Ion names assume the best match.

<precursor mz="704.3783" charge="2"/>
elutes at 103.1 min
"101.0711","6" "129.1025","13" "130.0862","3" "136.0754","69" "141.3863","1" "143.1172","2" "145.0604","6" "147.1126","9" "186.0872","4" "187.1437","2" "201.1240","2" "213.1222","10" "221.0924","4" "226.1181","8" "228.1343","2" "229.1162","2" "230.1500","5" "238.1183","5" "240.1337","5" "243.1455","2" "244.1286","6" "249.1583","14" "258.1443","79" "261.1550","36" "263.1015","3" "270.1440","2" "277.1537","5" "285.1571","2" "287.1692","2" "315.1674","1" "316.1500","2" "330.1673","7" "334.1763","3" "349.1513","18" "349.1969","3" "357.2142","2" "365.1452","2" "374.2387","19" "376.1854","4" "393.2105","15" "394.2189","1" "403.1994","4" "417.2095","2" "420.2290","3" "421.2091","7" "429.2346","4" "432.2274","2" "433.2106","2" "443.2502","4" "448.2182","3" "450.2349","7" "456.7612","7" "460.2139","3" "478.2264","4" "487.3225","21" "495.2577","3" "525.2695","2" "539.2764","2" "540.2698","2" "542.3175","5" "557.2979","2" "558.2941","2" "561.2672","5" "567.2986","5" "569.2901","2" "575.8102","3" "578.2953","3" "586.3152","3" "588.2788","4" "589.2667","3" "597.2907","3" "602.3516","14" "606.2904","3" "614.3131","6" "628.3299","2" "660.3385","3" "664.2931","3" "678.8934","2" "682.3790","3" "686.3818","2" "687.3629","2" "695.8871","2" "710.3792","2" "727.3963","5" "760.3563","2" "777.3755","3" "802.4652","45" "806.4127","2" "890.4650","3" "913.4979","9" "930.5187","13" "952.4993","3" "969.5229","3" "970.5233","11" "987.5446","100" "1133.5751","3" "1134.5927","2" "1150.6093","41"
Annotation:
147.1126 y1
261.1550 y2
374.2387 y3
487.3225 y4
602.3516 y5
802.4652 y7
930.5187 y8
987.5446 y9
1150.6093 y10
575.8102 y10 2+
145.0604 b2
258.1443 b3
421.2091 b4
478.2264 b5
606.2904 b6
129.1025 y1-H2O
130.0862 y1-NH3
243.1455 y2-H2O
244.1286 y2-NH3
357.2142 y3-NH3
913.4979 y8-NH3
456.7612 y8-H2O 2+
970.5233 y9-NH3
1133.5751 y10-NH3
567.2986 y10-NH3 2+
240.1337 b3-H2O
403.1994 b4-H2O
460.2139 b5-H2O
588.2788 b6-H2O
230.1500 a3
393.2105 a4
450.2349 a5
578.2953 a6
186.0872 int. GQ
201.1240 int. VT
221.0924 int. YG
228.1343 int. QV
229.1162 int. DL
249.1583 int. LY-CO
277.1537 int. LY
285.1571 int. GQV
316.1500 int. VTD
330.1673 int. TDL
334.1763 int. GLY
349.1513 int. YGQ
429.2346 int. VTDL
443.2502 int. TDLL
448.2182 int. YGQV
101.0711 Q immonium
136.0754 Y immonium
Ranked matches:
1) SGLYGQVTDLLNK, 0.99
PTMs: none
Molecular formula: C62H102N16O21
Theoretical neutral mass: 1406.7405 Da
Explained intensity: 83%
Protein: YugJ (BATR1942_13530, A0ABN3ZCA4)
Observed mass: 1406.742 Da
Order not fixed by the main ion series: S1-G2, V7-T8

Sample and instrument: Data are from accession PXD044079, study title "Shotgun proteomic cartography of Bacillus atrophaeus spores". The biological material was derived from Bacillus atrophaeus ATCC 9372. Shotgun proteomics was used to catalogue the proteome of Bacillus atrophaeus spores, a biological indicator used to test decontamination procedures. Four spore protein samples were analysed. Proteolysis: trypsin. Analysis was carried out on Q Exactive HF.